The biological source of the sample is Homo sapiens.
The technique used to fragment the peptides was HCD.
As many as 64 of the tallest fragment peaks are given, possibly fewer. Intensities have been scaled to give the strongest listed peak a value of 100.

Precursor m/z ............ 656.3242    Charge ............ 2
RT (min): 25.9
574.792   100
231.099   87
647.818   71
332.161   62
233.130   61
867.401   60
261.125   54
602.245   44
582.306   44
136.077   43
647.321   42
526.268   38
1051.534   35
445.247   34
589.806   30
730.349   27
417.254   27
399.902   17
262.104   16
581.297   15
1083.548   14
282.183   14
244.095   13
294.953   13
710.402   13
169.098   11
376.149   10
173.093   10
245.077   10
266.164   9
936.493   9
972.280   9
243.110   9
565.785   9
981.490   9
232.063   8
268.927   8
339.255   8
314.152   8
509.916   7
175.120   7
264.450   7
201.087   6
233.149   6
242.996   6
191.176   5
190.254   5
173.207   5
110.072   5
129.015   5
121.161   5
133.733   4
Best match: YPALHKPENQD
Probability: 99%
Molecular formula: C58H86N16O19
Monoisotopic mass: 1310.6255 Da
Share of listed intensity explained: 79%
Protein match: Plastin-2 (LCP1, P13796)
Species: Homo sapiens
Neutral mass: 1310.634 Da
Stretches of unproven order: P7-E8
Peaks accounted for:
Imm-H: 110.072
Imm-Y: 136.077
int PA: 169.098
a2: 233.130
int NQ: 243.110
y2-H2O: 244.095
y2-NH3: 245.077
b2: 261.125
y2: 262.104
int HK: 266.164
int PAL: 282.183
b3-H2O: 314.152
b3: 332.161
y3: 376.149
a4: 417.254
b4: 445.247
y9++: 526.268
y10-H2O++: 565.785
y10++: 574.792
b10-NH3++: 581.297
b5: 582.306
b10++: 589.806
y5: 602.245
p-H2O++: 647.321
p-NH3++: 647.818
b6: 710.402
y6: 730.349
y7: 867.401
b8: 936.493
y9: 1051.534